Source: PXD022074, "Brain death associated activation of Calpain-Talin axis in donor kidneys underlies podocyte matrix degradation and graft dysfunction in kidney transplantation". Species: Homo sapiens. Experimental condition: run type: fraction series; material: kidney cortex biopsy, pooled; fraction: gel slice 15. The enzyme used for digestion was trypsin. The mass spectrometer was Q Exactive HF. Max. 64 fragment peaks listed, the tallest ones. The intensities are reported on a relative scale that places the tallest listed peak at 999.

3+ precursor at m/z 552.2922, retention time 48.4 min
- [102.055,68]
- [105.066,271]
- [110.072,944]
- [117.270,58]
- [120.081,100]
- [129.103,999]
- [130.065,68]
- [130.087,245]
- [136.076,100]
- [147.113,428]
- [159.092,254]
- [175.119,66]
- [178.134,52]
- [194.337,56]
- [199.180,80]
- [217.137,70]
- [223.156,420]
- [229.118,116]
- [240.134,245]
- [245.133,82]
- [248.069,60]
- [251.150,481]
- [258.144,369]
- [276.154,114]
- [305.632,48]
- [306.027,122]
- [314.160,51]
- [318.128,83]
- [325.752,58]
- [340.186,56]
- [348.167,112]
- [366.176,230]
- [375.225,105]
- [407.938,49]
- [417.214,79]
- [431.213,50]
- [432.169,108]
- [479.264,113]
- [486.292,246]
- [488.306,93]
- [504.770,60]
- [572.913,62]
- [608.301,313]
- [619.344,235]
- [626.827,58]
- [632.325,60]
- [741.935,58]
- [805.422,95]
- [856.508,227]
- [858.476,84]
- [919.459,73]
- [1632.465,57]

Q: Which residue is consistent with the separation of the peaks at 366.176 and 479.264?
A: The two peaks differ by 113.088; this matches leucine or isoleucine (L/I), residue mass 113.084.

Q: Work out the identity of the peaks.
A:
y1: 147.113
y2: 276.154
y3: 375.225
y4: 488.306
y5: 619.344
y6: 805.422
y7: 919.459
b2: 251.150
b3: 366.176
b4: 479.264
b4++: 240.134
b5: 608.301
y1-H2O: 129.103
y1-NH3: 130.087
y2-H2O: 258.144
b3-H2O: 348.167
b7-NH3++: 417.214
a2: 223.156
int(ML-CO): 217.137
int(LD): 229.118
int(ML): 245.133
int(WM): 318.128
int(WML): 431.213
int(NWM): 432.169
imm E: 102.055
imm H: 110.072
imm W: 159.092

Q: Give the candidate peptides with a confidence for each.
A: {"HLDLEKNWMLVEK": "99%"}

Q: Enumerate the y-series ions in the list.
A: y1, y2, y3, y4, y5, y6 and y7.

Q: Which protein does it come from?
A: Adenosine kinase (ADK, P55263), residues 166 to 178.

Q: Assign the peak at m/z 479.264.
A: Peak m/z 479.264 -> b4: the first 4 residues (HLDL), charge 1+.

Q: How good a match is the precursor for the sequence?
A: The m/z calculates to 552.2922, so the error is -0.1 ppm.